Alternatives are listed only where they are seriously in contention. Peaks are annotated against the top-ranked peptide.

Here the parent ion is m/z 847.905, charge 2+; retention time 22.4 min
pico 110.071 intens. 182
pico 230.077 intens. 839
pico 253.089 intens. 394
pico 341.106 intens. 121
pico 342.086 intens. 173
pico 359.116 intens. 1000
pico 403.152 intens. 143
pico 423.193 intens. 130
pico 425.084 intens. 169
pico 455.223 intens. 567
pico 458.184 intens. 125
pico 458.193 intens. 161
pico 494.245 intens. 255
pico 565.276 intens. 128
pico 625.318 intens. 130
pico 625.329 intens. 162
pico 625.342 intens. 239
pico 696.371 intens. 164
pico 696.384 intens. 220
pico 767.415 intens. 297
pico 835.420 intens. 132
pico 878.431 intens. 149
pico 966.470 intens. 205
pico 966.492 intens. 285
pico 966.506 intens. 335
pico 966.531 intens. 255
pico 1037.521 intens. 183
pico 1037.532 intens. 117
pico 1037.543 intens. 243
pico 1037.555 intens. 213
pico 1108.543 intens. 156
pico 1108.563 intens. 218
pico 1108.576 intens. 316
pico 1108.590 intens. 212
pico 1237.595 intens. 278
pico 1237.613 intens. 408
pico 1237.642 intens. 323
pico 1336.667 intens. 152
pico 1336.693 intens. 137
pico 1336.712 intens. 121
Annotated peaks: Imm-H 110.071 | b2 230.077 | b3-H2O 341.106 | b3 359.116 | y4 455.223 | b4 458.184 | y6 625.329 | y7 696.371 | y8 767.415 | y9-NH3 878.431 | y10 966.506 | y11 1037.532 | y12 1108.576 | y13 1237.613 | y14 1336.693
Putative IDs:
* NDEVEAAAQAAGIHDAI, 99%
Chemical formula: C70H111N21O28
Calculated mass: 1693.7907 Da
Intensity explained: 49%
Backbone bonds with an ion: 10 of 16
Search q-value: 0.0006
Protein: ATP-binding cassette sub-family B member 6 (ABCB6, Q9NP58)
Residues: 693-709
Species: Homo sapiens
Measured neutral mass: 1693.795 Da

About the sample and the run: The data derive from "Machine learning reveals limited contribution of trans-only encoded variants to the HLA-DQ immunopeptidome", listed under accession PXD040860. Organism of origin: Homo sapiens. Conditions of this sample: run type: fraction series; strain: IHW09090; material: HLA-homozygous B lymphoblastoid cells; medium: RPMI with 15% fetal bovine serum and sodium pyruvate; extract: HLA-DQ-bound peptides (SPVL3 antibody affinity eluate); fraction: RP-HPLC fraction 22. Keep in mind that nobody digested this sample with a protease before measuring it. Data were collected on TripleTOF 5600.